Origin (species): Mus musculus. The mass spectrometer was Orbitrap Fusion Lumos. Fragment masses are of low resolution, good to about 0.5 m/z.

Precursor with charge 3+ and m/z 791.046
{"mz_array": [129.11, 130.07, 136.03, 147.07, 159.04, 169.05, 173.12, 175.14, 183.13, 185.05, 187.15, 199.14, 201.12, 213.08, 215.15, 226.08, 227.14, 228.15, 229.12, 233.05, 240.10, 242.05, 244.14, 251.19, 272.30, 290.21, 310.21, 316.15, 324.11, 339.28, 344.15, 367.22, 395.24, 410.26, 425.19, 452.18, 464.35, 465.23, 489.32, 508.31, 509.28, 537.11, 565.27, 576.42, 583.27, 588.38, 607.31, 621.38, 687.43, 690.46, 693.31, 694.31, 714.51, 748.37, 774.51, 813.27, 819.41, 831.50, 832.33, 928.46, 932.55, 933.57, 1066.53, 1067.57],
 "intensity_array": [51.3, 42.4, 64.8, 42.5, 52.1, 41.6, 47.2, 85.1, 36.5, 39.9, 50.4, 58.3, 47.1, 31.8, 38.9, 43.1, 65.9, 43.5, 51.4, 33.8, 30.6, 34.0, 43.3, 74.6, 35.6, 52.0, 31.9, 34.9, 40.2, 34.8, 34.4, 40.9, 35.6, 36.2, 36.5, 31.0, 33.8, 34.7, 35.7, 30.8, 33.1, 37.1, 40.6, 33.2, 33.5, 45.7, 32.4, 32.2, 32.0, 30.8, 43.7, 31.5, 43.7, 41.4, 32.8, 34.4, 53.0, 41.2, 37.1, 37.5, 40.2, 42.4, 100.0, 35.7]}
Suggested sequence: GTPPETPPEALVSS[Phospho]PGSVVQADR
Conf.: very low, 35%
Next best: GTPPETPPEALVS[Phospho]SPGSVVQADR (very low, 30%); GTPPET[Phospho]PPEALVSSPGSVVQADR (very low, 20%)
Localization is not certain.
Protein: AP-4 complex accessory subunit RUSC1 (Rusc1, Q8BG26)
Protein's organism: Mus musculus
Precursor neutral mass: 2370.116 Da
Interpreted peaks (best match):
159.04 → b2
175.14 → y1
290.21 → y2
489.32 → y4
583.27 → b6
588.38 → y5
687.43 → y6
774.51 → y7
831.50 → y8
928.46 → y9